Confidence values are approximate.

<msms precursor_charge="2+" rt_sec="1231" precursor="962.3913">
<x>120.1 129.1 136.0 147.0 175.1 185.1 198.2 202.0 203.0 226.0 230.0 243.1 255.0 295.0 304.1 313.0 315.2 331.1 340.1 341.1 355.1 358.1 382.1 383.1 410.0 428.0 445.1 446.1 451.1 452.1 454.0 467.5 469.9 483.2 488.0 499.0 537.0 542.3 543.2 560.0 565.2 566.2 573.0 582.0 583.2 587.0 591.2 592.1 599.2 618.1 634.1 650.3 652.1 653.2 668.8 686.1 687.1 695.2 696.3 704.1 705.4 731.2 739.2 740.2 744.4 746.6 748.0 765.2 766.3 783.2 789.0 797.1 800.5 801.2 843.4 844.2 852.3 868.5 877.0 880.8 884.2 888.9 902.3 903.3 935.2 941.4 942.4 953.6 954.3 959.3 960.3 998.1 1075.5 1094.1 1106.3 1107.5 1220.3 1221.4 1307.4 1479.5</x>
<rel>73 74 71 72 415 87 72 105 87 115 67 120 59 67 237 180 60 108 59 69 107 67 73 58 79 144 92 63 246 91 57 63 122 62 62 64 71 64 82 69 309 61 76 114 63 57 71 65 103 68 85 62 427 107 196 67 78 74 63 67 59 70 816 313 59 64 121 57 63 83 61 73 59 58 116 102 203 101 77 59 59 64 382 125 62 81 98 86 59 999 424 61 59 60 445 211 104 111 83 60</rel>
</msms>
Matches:
1) DSQNN[+0.9840]GSNFGYSSNFER, 85%
Theoretical neutral mass: 1922.7667 Da
Intensity explained: 61%
Organism: Drosophila melanogaster
Neutral mass: 1922.768 Da
Residues whose order the peaks leave open: D1-Q3
Ion assignments:
m/z 175.1: y1
m/z 304.1: y2
m/z 451.1: y3
m/z 565.2: y4
m/z 652.1: y5
m/z 739.2: y6
m/z 902.3: y7
m/z 959.3: y8
m/z 1106.3: y9
m/z 1220.3: y10
m/z 1307.4: y11
m/z 1479.5: y13
m/z 331.1: b3
m/z 445.1: b4
m/z 560.0: b5
m/z 704.1: b7
m/z 634.1: y5-H2O
m/z 942.4: y8-NH3
m/z 852.3: y15-H2O++
m/z 185.1: b2-H2O
m/z 313.0: b3-H2O
m/z 428.0: b4-NH3
m/z 543.2: b5-NH3
m/z 599.2: b6-H2O
m/z 686.1: b7-H2O
m/z 687.1: b7-NH3
m/z 801.2: b8-NH3
m/z 953.6: precursor-H2O++
m/z 120.1: imm F
m/z 136.0: imm Y
m/z 452.1: y3 iso1
m/z 566.2: y4 iso1
m/z 653.2: y5 iso1
m/z 740.2: y6 iso1
m/z 903.3: y7 iso1
m/z 960.3: y8 iso1
m/z 1107.5: y9 iso1

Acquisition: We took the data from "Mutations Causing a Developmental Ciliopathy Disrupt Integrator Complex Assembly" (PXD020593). Organisms in this study: Drosophila melanogaster and Homo sapiens. Experimental condition: strain: S2. Digestion was done with trypsin. The mass spectrometer used for acquisition was Orbitrap Fusion. Fragment masses are of low resolution, good to about 0.5 m/z.